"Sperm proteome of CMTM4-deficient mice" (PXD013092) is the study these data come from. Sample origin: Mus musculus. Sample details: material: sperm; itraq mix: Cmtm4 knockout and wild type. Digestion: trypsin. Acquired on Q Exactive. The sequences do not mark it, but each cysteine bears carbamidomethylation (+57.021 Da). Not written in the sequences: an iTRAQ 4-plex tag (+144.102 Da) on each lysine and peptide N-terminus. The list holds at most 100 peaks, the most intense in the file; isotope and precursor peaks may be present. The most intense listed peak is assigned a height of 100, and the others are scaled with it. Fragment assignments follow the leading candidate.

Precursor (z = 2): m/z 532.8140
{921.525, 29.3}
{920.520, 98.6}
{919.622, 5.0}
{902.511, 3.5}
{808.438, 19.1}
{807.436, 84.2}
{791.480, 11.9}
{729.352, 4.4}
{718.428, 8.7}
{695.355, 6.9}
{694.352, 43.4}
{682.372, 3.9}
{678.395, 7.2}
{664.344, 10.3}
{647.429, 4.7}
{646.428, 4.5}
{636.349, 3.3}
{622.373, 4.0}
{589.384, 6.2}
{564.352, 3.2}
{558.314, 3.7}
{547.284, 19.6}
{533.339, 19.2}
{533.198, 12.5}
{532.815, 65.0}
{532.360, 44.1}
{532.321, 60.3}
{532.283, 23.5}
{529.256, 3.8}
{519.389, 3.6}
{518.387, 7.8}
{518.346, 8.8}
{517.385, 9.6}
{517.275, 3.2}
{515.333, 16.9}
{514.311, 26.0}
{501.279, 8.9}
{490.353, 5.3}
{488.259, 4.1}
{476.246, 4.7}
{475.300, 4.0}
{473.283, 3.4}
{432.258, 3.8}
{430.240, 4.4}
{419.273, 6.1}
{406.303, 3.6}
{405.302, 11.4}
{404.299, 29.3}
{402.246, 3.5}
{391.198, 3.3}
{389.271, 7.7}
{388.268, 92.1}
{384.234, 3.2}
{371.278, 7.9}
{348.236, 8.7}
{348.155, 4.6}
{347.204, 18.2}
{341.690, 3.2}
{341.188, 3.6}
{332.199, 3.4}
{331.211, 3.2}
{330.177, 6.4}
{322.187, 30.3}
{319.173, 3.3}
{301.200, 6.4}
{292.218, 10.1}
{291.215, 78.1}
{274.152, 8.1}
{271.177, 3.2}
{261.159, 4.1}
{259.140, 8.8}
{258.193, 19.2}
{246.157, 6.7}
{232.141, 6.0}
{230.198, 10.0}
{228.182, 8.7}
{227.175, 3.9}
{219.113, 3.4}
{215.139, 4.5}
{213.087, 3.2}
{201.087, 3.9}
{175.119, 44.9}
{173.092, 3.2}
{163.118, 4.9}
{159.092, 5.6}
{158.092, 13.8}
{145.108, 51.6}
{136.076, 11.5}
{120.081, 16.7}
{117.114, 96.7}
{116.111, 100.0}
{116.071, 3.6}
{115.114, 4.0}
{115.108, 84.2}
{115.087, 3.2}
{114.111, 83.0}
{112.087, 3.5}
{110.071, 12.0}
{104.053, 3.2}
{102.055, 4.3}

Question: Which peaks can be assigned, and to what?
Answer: reporter at 116.111, reporter at 117.114, reporter at 115.108, y7 at 807.436, reporter at 114.111, p++ at 532.815, cleaved tag at 145.108, y1 at 175.119, y6 at 694.352, y5 at 547.284, b1 at 258.193, y7 13C at 808.438, y3 at 347.204, Imm-F at 120.081, y1-NH3 at 158.092, a1 at 230.198, y2-NH3 at 259.140, b3 at 518.346, b5 at 718.428, b2 at 371.278, y6 13C at 695.355, y3-NH3 at 330.177, b4 at 589.384, a3 at 490.353, y4 at 476.246, internal FAE at 348.155, Imm-E at 102.055, reporter at 115.114, Imm-R-NH3 at 112.087, internal LFA at 332.199

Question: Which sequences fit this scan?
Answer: ILFAEATR (firm)